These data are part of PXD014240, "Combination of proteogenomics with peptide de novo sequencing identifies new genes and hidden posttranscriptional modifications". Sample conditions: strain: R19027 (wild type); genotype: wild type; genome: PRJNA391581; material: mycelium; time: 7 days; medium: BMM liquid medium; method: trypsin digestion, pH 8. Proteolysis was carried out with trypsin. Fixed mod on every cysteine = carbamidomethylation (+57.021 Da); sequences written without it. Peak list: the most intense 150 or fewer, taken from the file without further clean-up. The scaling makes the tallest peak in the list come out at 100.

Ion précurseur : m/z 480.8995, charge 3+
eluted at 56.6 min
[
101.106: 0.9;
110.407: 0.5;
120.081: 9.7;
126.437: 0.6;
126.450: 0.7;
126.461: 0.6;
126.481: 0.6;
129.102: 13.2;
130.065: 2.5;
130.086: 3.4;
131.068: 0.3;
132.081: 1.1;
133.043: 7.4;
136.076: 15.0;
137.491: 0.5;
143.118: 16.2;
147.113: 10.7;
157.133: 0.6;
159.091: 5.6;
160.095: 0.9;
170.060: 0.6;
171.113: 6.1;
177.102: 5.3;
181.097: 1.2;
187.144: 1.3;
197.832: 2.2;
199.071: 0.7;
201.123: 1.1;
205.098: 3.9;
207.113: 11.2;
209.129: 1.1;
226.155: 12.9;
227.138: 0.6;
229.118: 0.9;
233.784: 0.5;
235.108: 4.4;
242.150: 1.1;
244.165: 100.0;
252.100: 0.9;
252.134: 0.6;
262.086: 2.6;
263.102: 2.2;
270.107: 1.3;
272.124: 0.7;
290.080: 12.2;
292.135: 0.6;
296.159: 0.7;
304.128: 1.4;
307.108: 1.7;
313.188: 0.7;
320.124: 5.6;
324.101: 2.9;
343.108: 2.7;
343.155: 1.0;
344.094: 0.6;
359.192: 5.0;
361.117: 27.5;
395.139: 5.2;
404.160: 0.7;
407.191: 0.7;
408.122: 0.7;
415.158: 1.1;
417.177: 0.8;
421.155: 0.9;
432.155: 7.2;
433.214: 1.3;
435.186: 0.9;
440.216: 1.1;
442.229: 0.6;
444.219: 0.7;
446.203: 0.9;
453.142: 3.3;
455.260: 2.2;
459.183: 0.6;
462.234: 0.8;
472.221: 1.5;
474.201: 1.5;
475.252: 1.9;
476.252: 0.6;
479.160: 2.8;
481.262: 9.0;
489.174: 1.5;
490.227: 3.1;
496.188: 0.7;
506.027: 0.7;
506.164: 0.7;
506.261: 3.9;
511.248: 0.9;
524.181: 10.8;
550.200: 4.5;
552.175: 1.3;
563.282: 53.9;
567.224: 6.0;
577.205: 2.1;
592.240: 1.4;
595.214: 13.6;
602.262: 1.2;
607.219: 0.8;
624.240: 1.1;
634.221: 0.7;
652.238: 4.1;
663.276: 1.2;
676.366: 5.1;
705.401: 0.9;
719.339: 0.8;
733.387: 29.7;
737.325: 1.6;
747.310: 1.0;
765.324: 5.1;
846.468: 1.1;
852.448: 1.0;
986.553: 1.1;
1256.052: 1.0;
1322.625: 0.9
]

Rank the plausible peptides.
- AYCEAIGLGFDPK - 0.99

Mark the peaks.
244.165 y2 | 563.282 y5 | 733.387 y7 | 361.117 internal CEA | 143.118 internal IG-CO | 136.076 imm. Y | 595.214 b5 | 129.102 y1-H2O | 226.155 y2-H2O | 290.080 internal CE | 207.113 a2 | 524.181 b4 | 147.113 y1 | 120.081 imm. F | 133.043 imm. C(cam) | 171.113 internal IG | 567.224 a5 | 320.124 internal GFD | 177.102 internal GF-CO | 395.139 b3 | 765.324 b7 | 676.366 y6 | 359.192 y3 | 235.108 b2 | 205.098 internal GF | 506.261 y4 | 130.086 y1-NH3 | 453.142 internal YCE | 324.101 internal YC | 343.108 internal CEA-H2O | 262.086 internal CE-CO | 263.102 internal FD | 577.205 b5-H2O | 737.325 a7 | 474.201 internal CEAI | 242.150 internal AIG | 846.468 y8 | 747.310 b7-H2O | 101.106 imm. K | 417.177 internal GFDP | 496.188 a4 | 227.138 y2-NH3

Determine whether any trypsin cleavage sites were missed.
Missed cleavages: none.

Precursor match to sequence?
The deviation from the calculated m/z of 480.8991 is +0.8 ppm.

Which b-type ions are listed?
b2, b3, b4, b5 and b7.